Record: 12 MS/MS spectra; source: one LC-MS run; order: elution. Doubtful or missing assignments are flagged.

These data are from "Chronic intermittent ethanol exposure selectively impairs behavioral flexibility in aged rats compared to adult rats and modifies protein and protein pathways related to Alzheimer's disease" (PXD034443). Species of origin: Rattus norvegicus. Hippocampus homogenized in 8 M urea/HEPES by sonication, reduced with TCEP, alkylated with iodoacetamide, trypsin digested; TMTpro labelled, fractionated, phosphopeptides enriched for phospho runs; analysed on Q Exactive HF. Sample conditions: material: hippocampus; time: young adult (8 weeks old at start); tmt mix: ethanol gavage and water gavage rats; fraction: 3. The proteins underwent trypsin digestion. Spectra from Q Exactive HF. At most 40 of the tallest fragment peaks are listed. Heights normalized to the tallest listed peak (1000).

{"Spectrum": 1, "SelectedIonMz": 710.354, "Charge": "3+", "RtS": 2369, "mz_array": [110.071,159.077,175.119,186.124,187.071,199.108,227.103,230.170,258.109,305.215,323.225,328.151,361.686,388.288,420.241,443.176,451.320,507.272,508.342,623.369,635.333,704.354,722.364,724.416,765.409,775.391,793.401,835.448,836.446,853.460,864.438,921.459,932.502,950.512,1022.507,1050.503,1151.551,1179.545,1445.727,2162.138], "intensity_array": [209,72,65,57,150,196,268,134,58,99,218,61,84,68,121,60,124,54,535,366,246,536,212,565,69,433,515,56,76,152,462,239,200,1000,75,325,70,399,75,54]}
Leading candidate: [TMTpro]-DSQSAAGEEPETDGK[TMTpro]
Est. probability: 0.99
Other possibilities: none
Elemental formula: C75[13C]14H143N19[15N]4O36 | Theoretical neutral mass: 2128.0417 Da | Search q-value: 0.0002
Ions assigned: {"y(6)+": 950.51, "y(4)+": 724.42, "y(11)++": 704.35, "y(2)+": 508.34, "b(5)+": 793.40, "b(6)+": 864.44, "b(5)-H2O+": 775.39, "b(9)+": 1179.55, "y(3)+": 623.37, "b(8)+": 1050.50, "int. EP": 227.10, "b(3)+": 635.33, "b(7)+": 921.46, "b(4)+": 722.36, "y(6)-H2O+": 932.50, "int. EP-CO": 199.11, "y(5)+": 853.46, "int. GE": 187.07, "y(1)+": 451.32, "b(1)+": 420.24, "tag ion": 305.22, "a(6)+": 836.45, "a(8)+": 1022.51, "int. SA": 159.08, "a(9)+": 1151.55, "a(5)+": 765.41, "int. PET": 328.15, "int. PETD": 443.18, "int. AGE": 258.11, "y(5)-H2O+": 835.45, "b(2)+": 507.27}

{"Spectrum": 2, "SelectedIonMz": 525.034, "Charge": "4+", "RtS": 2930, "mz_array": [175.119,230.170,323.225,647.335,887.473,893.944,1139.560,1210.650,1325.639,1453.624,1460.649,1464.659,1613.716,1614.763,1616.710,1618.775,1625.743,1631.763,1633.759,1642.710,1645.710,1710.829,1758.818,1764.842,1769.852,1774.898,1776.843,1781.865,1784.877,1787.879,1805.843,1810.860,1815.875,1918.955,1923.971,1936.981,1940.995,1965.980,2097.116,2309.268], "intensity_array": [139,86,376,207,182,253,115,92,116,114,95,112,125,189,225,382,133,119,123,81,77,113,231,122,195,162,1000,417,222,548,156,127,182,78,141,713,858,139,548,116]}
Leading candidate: not identified

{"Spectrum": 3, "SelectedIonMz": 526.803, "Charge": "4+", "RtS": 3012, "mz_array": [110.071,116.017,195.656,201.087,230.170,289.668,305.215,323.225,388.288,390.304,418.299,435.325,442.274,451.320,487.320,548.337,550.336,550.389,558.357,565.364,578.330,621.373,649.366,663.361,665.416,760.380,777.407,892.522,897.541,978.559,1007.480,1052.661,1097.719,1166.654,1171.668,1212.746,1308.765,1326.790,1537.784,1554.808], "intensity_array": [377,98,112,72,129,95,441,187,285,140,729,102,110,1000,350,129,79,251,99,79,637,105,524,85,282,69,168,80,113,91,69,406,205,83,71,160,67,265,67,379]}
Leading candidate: [TMTpro]-IC[Carbamidomethyl]AENDK[TMTpro]DVK[TMTpro]
Est. probability: 0.99
Other possibilities: none
Elemental formula: C72[13C]21H157N17[15N]6O28S | Theoretical neutral mass: 2103.1816 Da | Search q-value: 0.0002
Ions assigned: {"y(1)+": 451.32, "b(1)+": 418.30, "b(2)+": 578.33, "b(3)+": 649.37, "tag ion": 305.22, "b(8)+": 1554.81, "y(3)+": 665.42, "y(6)+": 1326.79, "y(2)+": 550.39, "y(4)+": 1097.72, "int. NDK[TMTpro]D": 777.41, "y(5)+": 1212.75, "a(1)+": 390.30, "int. DK[TMTpro]": 548.34, "a(3)+": 621.37, "int. DK[TMTpro]D": 663.36, "a(2)+": 550.34, "int. AE": 201.09, "b(6)+": 1007.48, "b(8)-NH3+": 1537.78}

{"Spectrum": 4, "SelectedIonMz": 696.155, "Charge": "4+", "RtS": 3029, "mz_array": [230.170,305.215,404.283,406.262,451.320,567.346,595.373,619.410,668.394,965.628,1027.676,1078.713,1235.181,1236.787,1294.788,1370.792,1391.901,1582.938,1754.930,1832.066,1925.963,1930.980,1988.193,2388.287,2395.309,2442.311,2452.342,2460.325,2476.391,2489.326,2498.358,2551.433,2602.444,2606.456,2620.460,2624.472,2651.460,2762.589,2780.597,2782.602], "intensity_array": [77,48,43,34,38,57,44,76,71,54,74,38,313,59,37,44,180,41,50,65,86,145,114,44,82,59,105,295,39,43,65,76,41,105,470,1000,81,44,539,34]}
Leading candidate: [TMTpro]-K[TMTpro]VELSESEEDK[TMTpro]GSK[TMTpro]
Est. probability: 0.90
Other possibilities: none
Elemental formula: C96[13C]28H209N21[15N]8O40 | Theoretical neutral mass: 2780.5914 Da | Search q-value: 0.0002
Ions assigned: {"y(4)+": 1027.68, "b(3)+": 965.63, "b(10)+": 1754.93, "tag ion": 305.22, "y(3)+": 595.37, "y(1)+": 451.32, "b(4)+": 1078.71, "b(6)+": 1294.79}

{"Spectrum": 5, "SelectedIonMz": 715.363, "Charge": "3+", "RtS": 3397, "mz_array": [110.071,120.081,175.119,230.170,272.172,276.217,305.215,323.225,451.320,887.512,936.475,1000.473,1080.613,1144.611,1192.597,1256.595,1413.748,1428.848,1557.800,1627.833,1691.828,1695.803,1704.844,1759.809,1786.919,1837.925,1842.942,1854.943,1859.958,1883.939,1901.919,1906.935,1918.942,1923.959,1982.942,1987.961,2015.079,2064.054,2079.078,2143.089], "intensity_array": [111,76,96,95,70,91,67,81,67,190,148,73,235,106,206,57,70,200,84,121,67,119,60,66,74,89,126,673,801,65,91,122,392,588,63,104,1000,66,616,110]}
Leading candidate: [TMTpro]-M[Oxidation]AGSAFDFENM[Oxidation]K[TMTpro]R
Est. probability: 0.60
Other possibilities: other (confidence 0.40)
Ions assigned: {"y(6)-CH4SO+": 1080.61, "b(7)-CH4SO+": 936.48, "y(6)+": 1144.61, "y(1)+": 175.12, "y(11)-CH4SO+": 1557.80, "Imm-F": 120.08, "b(7)+": 1000.47, "y(9)-CH4SO+": 1413.75, "tag ion": 305.22}

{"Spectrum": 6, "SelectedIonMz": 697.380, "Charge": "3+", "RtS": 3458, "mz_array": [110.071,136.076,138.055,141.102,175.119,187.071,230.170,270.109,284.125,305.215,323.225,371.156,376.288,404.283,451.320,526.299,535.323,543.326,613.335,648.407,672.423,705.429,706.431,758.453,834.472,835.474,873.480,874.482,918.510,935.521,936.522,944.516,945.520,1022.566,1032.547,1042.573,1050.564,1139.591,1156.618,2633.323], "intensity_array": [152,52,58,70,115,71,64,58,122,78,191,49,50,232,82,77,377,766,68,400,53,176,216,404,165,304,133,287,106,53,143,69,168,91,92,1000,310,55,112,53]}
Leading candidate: no peptide assigned

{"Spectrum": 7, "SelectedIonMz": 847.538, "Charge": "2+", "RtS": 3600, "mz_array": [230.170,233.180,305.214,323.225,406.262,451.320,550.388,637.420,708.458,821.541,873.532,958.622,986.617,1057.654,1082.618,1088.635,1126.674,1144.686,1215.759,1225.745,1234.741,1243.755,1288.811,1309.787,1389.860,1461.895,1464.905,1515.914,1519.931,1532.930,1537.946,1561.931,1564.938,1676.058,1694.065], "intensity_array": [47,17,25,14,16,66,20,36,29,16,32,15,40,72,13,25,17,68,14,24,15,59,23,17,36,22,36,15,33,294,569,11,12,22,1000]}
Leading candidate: no reliable match

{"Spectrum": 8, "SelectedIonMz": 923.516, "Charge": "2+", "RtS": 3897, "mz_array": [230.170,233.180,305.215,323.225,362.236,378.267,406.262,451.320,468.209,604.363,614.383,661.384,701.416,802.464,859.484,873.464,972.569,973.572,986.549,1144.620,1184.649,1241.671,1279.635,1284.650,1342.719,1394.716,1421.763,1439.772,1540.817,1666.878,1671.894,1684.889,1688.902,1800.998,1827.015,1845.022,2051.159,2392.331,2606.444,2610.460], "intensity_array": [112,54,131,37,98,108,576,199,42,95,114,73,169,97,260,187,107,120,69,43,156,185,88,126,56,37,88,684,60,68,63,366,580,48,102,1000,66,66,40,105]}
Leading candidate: no reliable match

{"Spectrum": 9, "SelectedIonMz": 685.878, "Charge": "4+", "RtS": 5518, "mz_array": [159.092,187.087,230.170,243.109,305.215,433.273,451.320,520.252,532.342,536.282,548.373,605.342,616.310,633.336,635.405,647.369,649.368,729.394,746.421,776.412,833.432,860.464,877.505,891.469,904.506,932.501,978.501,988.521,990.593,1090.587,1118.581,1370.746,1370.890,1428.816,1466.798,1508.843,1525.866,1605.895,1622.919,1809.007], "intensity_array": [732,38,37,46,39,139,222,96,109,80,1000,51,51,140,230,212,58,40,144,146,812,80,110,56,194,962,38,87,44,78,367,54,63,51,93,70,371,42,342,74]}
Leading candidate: [TMTpro]-QVDEGVWPPPNNLLNQSPK[TMTpro]
Est. probability: 0.99
Other possibilities: none
Elemental formula: C111[13C]14H196N28[15N]4O36 | Theoretical neutral mass: 2739.4841 Da | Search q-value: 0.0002 | Protein: SRC kinase signaling inhibitor 1 (Srcin1, Q9QXY2) | Protein positions: 862-880
Ions assigned: {"y(2)+": 548.37, "b(6)+": 932.50, "b(5)+": 833.43, "Imm-W": 159.09, "y(11)+": 1525.87, "b(7)+": 1118.58, "y(12)+": 1622.92, "y(3)+": 635.41, "y(1)+": 451.32, "b(3)+": 647.37, "a(6)+": 904.51, "b(4)+": 776.41, "int. PPPNNL": 633.34, "b(1)+": 433.27, "y(5)+": 877.51, "b(2)+": 532.34, "int. PPPNN": 520.25, "int. PPNNL": 536.28, "a(7)+": 1090.59, "y(13)+": 1809.01, "y(11)-NH3+": 1508.84, "int. PPNNLL": 649.37, "precursor++": 1370.75, "y(10)+": 1428.82, "int. NQ": 243.11, "y(6)+": 990.59, "y(12)-NH3+": 1605.90, "tag ion": 305.22}

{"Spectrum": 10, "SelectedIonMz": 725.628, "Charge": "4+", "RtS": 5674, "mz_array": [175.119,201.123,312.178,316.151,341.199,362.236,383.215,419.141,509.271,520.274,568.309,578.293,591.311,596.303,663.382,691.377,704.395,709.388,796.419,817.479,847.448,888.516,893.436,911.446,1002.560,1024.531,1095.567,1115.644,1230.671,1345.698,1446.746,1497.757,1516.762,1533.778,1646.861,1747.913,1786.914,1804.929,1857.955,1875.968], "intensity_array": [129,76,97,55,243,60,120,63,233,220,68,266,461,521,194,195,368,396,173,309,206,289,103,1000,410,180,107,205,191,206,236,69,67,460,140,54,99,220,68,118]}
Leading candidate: [TMTpro]-GM[Oxidation]SISDLAGTLSTDDLNALIAHAHR
Est. probability: 0.99
Other possibilities: none
Elemental formula: C116[13C]7H204N34[15N]2O42S | Theoretical neutral mass: 2898.4830 Da | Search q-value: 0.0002 | Protein: MICOS complex subunit Mic60 (Immt, Q3KR86) | Protein positions: 338-362
Ions assigned: {"b(6)+": 911.45, "b(3)+": 596.30, "y(5)+": 591.31, "y(14)+": 1533.78, "y(9)+": 1002.56, "b(4)+": 709.39, "y(6)+": 704.40, "y(7)+": 817.48, "y(8)+": 888.52, "b(3)-H2O+": 578.29, "y(13)+": 1446.75, "b(2)+": 509.27, "y(4)+": 520.27, "y(17)+": 1804.93, "b(6)-CH4SO+": 847.45, "y(12)+": 1345.70, "y(10)+": 1115.64, "b(4)-H2O+": 691.38, "y(11)+": 1230.67, "b(7)+": 1024.53, "b(5)+": 796.42, "y(15)+": 1646.86, "y(1)+": 175.12, "y(3)+": 383.22, "y(18)+": 1875.97, "b(8)+": 1095.57, "b(6)-H2O+": 893.44, "y(17)-H2O+": 1786.91, "y(2)+": 312.18, "int. SI": 201.12, "y(18)-H2O+": 1857.96, "a(3)+": 568.31, "y(14)-NH3+": 1516.76, "int. STDD": 419.14, "b(1)+": 362.24, "int. ISD": 316.15, "y(16)+": 1747.91}

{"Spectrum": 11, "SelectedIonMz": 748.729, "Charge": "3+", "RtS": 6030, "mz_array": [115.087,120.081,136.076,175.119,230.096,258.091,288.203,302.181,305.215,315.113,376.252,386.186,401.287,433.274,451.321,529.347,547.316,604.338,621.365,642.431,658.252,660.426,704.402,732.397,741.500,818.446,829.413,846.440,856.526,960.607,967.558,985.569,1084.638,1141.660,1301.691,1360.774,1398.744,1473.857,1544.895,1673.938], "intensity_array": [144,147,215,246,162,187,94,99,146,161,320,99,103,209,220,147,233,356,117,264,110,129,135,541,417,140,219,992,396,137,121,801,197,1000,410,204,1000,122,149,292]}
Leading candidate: [TMTpro]-AGNGQNPC[Carbamidomethyl]GVEDVLQLLR
Est. probability: 0.99
Other possibilities: none
Elemental formula: C88[13C]7H159N27[15N]2O31S | Theoretical neutral mass: 2243.1653 Da | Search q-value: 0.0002
Ions assigned: {"y(12)+": 1398.74, "y(10)+": 1141.66, "b(6)+": 846.44, "y(8)+": 985.57, "b(5)+": 732.40, "y(6)+": 741.50, "y(11)+": 1301.69, "y(7)+": 856.53, "b(4)+": 604.34, "b(1)+": 376.25, "y(5)+": 642.43, "y(1)+": 175.12, "b(3)+": 547.32, "b(6)-NH3+": 829.41, "b(2)+": 433.27, "y(9)+": 1084.64, "int. PC[Carbamidomethyl]": 258.09, "int. PC[Carbamidomethyl]-CO": 230.10, "int. PC[Carbamidomethyl]G": 315.11, "y(4)+": 529.35, "tag ion": 305.22, "a(6)+": 818.45, "a(5)+": 704.40, "y(8)-H2O+": 967.56, "int. PC[Carbamidomethyl]GVED": 658.25, "y(3)+": 401.29, "y(2)+": 288.20}

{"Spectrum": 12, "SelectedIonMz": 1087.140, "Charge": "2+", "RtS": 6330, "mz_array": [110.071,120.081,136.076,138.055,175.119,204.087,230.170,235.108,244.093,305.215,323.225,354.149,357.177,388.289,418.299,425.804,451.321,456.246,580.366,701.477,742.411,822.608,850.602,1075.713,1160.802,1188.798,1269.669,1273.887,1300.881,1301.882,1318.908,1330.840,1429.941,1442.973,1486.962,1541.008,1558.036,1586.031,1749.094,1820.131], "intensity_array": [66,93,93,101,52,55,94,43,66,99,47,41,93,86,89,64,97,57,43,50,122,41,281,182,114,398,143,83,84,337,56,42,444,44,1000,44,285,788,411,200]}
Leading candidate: no confident match